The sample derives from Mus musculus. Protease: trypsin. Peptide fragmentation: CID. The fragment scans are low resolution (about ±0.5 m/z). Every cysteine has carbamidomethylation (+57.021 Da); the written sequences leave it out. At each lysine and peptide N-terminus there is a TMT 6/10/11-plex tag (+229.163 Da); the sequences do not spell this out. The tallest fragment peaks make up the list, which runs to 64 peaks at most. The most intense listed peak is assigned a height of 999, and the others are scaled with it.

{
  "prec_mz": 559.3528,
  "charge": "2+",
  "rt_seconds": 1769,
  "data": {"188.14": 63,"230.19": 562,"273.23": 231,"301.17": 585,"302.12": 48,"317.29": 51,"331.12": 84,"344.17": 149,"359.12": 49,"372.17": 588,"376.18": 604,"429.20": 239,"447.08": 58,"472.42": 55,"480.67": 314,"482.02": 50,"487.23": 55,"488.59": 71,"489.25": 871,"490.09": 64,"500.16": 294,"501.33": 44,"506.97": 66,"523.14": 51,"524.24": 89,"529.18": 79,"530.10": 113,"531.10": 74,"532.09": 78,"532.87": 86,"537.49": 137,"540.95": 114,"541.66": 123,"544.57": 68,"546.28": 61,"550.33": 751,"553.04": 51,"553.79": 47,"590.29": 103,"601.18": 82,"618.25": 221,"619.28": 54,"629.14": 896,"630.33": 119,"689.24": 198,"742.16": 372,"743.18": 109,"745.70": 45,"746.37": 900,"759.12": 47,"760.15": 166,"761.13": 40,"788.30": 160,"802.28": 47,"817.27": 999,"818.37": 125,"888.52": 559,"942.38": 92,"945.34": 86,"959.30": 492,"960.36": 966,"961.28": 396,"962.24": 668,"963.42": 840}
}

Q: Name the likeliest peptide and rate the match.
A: AAGAELK [99%]

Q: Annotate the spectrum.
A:
- a1, 273.23
- b1, 301.17
- a2, 344.17
- y1-NH3, 359.12
- b2, 372.17
- y1, 376.18
- b3, 429.20
- y2, 489.25
- y2 M+1, 490.09
- b4, 500.16
- b4 M+1, 501.33
- prec-H2O²⁺, 550.33
- y3-NH3 or a5, 601.18
- y3, 618.25
- y3 M+1, 619.28
- b5, 629.14
- b5 M+1, 630.33
- y4, 689.24
- b6, 742.16
- b6 M+1, 743.18
- y5, 746.37
- y6, 817.27
- y6 M+1, 818.37

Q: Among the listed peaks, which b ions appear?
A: b1, b2, b3, b4, b5 and b6.